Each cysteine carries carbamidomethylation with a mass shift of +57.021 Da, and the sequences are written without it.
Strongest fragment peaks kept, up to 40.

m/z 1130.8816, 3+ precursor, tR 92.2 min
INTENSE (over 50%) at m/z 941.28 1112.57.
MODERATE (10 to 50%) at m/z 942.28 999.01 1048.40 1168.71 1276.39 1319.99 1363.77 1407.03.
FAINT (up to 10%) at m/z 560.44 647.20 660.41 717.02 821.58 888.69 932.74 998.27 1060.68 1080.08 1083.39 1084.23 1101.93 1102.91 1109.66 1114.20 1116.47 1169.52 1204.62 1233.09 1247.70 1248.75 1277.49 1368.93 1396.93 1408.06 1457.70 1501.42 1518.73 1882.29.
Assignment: [Carbamyl]-MESSTSSSGSALGAVDPQLQHFIEVETQKQR
Estimated confidence: outside chance
Peaks accounted for: 888.69 is y7, 941.28 is y15^2+, 999.01 is y16^2+, 1048.40 is y17^2+, 1112.57 is y19^2+, 1168.71 is b12 or y20^2+, 1204.62 is y21^2+, 1247.70 is y22^2+, 1276.39 is y23^2+, 1319.99 is y24^2+, 1396.93 is y11-H2O, 1407.03 is y26^2+, 1457.70 is y27^2+

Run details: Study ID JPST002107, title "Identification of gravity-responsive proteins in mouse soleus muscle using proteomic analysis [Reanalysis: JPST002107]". The sample material stems from Mus musculus. Digested with trypsin. MS instrument: LTQ Orbitrap Elite | fragmentation: CID. Expect fragment mass errors of up to 0.5 m/z.